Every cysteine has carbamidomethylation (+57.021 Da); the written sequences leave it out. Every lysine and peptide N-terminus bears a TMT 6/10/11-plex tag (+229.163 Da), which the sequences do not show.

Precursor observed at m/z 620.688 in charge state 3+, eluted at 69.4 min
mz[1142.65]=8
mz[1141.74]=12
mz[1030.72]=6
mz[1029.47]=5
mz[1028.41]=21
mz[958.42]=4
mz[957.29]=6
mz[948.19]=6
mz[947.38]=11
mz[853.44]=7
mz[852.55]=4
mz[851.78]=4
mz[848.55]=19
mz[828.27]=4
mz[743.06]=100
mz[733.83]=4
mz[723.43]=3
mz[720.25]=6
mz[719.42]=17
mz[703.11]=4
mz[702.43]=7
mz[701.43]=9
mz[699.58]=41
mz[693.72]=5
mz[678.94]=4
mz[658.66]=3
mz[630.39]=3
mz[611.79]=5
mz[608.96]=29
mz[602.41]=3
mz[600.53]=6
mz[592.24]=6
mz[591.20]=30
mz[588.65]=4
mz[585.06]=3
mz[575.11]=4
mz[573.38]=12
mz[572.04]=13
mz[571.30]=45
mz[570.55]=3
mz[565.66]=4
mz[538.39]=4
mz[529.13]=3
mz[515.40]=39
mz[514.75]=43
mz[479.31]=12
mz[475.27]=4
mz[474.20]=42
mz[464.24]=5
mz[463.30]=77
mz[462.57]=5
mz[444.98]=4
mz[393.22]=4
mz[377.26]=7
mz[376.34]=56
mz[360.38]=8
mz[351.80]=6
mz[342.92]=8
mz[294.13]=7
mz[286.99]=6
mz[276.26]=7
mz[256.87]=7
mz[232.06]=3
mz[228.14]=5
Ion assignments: y1 376.34, y1 isotope 377.26, y2 463.30, y2 isotope 464.24, b6^2+ 479.31, b7^2+ 514.75, b8^2+ 571.30, y3-H2O 573.38, y3 591.20, y3 isotope 592.24, b10^2+ or b4 699.58, y4-H2O 701.43, y4 719.42, y4 isotope 720.25, b11^2+ 743.06, b7 1028.41, b7 isotope 1029.47, b8 1141.74, b8 isotope 1142.65
Proposed sequence: LQDLEEALQQSK
ID confidence: 0.99
Modifications: only the fixed ones
Molecular formula: C75[13C]8H140N18[15N]2O27
Theoretical neutral mass: 1859.0406 Da
Matched intensity: 60%
Bond coverage: 6 of 11
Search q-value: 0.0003
Species: Homo sapiens
Precursor neutral mass: 1859.042 Da

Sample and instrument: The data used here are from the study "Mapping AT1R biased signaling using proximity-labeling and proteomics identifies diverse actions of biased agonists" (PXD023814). The sample was sourced from Homo sapiens. The study maps proteins near the angiotensin II type 1 receptor (AT1R) after stimulation with six ligands of different bias (full agonist, partial agonist, G protein-biased and beta-arrestin-biased agonists) at 90 s, 10 min and 60 min, using APEX peroxidase proximity labeling in receptor-overexpressing cells. Biotinylated proteins were enriched and quantified by multiplexed TMT proteomics, with four independent experiments per time point. The enzyme used for digestion was trypsin. Tandem mass spectra were obtained by CID. MS2 resolution: low (0.5 m/z tolerance).